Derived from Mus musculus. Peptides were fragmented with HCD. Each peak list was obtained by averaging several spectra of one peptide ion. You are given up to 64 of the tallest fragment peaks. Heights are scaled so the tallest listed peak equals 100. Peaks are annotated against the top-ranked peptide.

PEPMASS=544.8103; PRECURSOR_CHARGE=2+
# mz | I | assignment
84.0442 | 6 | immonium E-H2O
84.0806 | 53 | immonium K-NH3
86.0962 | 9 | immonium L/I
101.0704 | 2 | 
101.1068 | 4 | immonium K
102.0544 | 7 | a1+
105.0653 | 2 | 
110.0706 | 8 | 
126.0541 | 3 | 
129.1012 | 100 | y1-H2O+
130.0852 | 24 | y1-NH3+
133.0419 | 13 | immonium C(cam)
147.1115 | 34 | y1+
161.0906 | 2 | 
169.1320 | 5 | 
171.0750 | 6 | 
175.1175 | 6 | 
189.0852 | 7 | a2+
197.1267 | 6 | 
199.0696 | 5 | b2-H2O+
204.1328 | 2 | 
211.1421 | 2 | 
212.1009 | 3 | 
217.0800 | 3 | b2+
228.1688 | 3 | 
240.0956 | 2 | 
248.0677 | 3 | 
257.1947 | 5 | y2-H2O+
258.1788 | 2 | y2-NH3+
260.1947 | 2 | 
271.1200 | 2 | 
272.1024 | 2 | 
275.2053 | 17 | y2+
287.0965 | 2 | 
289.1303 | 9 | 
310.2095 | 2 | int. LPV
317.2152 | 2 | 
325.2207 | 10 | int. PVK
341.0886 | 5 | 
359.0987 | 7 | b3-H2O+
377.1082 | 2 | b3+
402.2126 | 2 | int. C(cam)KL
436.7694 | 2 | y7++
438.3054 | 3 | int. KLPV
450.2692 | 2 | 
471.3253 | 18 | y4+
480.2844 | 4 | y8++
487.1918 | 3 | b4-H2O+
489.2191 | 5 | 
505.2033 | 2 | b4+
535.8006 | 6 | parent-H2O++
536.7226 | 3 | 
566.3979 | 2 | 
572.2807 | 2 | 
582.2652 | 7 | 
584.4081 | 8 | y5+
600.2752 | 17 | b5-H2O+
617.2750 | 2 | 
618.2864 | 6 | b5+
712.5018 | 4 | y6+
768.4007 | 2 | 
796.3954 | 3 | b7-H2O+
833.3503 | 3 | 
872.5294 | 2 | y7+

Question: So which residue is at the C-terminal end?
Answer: Lysine (K).

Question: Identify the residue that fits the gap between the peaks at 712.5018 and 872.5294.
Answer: The gap equals 160.0276 and corresponds to cysteine (C) with carbamidomethylation, which has a residue mass of 160.0306.

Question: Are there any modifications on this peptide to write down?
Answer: Yes, it has carbamidomethylation on C3.

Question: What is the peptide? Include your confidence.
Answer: ESC(cam)KLPVKK
Reliability: firm

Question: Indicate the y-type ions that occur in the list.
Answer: y1, y2, y4, y5, y6, y7 and y8.

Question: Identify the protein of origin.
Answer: Beta-2-glycoprotein 1 (Apoh, Q01339), residues 262 to 270.

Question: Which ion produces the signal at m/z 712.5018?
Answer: What appears at m/z 712.5018 is y6+, namely the last 6 residues (KLPVKK), charge 1+.